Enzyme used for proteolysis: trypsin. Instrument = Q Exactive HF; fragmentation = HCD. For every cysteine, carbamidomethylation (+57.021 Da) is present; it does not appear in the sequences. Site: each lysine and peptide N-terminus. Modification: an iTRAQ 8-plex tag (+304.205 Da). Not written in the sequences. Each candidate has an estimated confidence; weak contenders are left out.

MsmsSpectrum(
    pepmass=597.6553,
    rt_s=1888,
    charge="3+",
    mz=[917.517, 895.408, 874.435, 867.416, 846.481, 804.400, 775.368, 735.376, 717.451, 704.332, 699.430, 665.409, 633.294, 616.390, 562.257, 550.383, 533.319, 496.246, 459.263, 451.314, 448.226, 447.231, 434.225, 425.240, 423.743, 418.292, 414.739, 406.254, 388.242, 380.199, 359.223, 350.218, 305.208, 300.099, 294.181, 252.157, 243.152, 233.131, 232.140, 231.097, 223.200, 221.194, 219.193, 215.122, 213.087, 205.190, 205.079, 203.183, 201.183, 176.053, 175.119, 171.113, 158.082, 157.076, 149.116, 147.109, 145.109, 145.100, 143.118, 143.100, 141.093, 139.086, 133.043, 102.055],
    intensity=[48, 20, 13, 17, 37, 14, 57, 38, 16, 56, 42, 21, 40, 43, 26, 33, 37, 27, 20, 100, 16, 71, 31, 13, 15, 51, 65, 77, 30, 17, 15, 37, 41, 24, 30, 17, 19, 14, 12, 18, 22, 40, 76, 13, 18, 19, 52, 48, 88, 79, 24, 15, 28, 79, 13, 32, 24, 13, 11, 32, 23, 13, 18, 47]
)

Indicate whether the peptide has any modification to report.
No modification to report.

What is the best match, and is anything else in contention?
{"TPLTEAVAAADSQGR": "confident, 99%"}

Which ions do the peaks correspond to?
102.055 is imm. E | 175.119 is y1 | 232.140 is y2 | 406.254 is b1 | 447.231 is y4 | 562.257 is y5 | 616.390 is b3 | 633.294 is y6 | 699.430 is b4-H2O | 704.332 is y7 | 717.451 is b4 | 775.368 is y8 | 846.481 is b5 | 874.435 is y9 | 917.517 is b6

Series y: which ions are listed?
y1, y2, y4, y5, y6, y7, y8 and y9.